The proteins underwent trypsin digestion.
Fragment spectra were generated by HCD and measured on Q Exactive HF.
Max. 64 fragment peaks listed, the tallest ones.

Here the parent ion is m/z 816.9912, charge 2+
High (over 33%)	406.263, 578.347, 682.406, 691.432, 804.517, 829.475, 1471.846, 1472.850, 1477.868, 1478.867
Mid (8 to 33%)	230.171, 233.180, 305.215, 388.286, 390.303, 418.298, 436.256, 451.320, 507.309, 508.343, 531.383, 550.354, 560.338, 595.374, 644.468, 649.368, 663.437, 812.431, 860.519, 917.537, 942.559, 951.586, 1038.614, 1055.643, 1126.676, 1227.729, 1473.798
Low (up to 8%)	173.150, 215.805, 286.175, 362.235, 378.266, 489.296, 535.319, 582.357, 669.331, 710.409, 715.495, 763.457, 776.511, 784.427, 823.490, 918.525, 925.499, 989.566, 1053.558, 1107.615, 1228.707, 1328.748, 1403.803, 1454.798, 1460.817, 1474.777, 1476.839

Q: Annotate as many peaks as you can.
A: 691.432 is b4+; 578.347 is b3+; 829.475 is y5+; 804.517 is b5+; 682.406 is y4+; 406.263 is b1+; 305.215 is cleaved tag; 508.343 is y2+; 595.374 is y3+; 942.559 is y6+; 451.320 is y1+; 951.586 is b6+; 507.309 is b2+; 663.437 is a4+; 550.354 is a3+; 1055.643 is y7+; 1038.614 is b7+; 1227.729 is y9+; 560.338 is b3-H2O+; 1126.676 is y8+; 489.296 is b2-H2O+; 378.266 is a1+; 286.175 is internal-TAL

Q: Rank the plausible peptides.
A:
  [TMTpro]-TTALIFSSGK[TMTpro]	0.99

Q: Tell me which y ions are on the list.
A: y1, y2, y3, y4, y5, y6, y7, y8 and y9.